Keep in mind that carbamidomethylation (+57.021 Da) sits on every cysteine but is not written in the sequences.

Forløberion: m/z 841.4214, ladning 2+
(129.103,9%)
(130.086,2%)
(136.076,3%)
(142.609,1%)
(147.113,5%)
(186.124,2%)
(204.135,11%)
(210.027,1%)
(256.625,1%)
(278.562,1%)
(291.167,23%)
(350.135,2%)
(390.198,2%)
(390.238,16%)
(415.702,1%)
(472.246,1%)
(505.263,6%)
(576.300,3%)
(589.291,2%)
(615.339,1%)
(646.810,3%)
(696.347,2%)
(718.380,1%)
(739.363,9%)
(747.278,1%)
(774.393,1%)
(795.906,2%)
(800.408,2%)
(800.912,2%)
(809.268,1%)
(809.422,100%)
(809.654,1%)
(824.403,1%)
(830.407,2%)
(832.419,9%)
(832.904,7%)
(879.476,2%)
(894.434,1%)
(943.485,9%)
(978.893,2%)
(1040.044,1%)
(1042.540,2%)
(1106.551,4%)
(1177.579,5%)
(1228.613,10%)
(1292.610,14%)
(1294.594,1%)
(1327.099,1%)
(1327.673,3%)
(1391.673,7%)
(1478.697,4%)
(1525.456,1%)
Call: NRVQNM(ox)ALYADVSGK, 0.98
PTMs: oxidation on M6
Molecular formula: C70H116N22O24S
Theoretical neutral mass: 1680.8254 Da
Mass error: +1.7 ppm
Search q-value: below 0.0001
Protein: Translocon-associated protein subunit delta (Ssr4, Q62186)
Location: 58-72
Protein's organism: Mus musculus
Precursor neutral mass: 1680.828 Da
Annotation: 147.113 y1 | 204.135 y2 | 291.167 y3 | 390.238 y4 | 505.263 y5 | 576.300 y6 | 739.363 y7 | 830.407 b7 | 415.702 b7^2 | 943.485 b8 | 472.246 b8^2 | 1106.551 b9 | 1177.579 b10 | 589.291 b10^2 | 1292.610 b11 | 646.810 b11^2 | 1391.673 b12 | 696.347 b12^2 | 1478.697 b13 | 129.103 y1-H2O | 130.086 y1-NH3 | 186.124 y2-H2O | 1294.594 y12-H2O | 1042.540 b9-CH4SO | 1228.613 b11-CH4SO | 1327.673 b12-CH4SO | 809.422 precursor-CH4SO^2 | 832.419 precursor-H2O^2 | 832.904 precursor-NH3^2 | 350.135 int(YAD) | 136.076 Y immonium

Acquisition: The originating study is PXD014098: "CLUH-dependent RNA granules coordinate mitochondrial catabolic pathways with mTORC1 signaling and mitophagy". The biological material was derived from Mus musculus. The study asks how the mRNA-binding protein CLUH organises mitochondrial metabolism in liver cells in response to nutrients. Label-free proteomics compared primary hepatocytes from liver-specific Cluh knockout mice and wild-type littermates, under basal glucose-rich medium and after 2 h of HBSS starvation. Sample conditions: material: primary hepatocytes; genotype: liver-specific Cluh knockout. The proteins underwent trypsin digestion. Fragmentation was carried out by HCD, with Q Exactive as the instrument.